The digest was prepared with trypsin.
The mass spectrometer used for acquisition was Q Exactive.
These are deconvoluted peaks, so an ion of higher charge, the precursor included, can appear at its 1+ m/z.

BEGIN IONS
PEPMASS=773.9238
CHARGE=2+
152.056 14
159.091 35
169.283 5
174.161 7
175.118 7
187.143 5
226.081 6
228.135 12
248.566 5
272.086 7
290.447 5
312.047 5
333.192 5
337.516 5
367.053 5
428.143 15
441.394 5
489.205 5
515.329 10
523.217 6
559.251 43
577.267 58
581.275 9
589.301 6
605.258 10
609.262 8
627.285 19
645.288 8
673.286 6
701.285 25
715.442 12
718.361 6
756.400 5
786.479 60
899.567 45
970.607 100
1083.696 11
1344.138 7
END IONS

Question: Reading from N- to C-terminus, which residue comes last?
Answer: It is arginine (R).

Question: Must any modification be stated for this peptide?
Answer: No modification to report.

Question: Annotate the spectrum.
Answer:
175.12: y1 +R
515.33: y4 +NLI
715.44: y6 +TV
786.48: y7 +A
899.57: y8 +I
970.61: y9 +A
1083.70: y10 +I
272.09: b3-H2O
228.14: int NL

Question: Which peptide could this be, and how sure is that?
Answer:
* DSSSSIAIATVNLIR (confident, 99%)

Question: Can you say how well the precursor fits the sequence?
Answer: The error is -2.1 ppm relative to the theoretical m/z of 773.9254.

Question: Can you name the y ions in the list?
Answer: y1, y4, y6, y7, y8, y9 and y10.

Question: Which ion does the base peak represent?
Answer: The ion observed at m/z 970.607 is y9. It represents the last 9 residues (AIATVNLIR), charge 1+.

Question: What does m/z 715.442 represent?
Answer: That's y6 at m/z 715.442, in other words the last 6 residues (TVNLIR), charge 1+.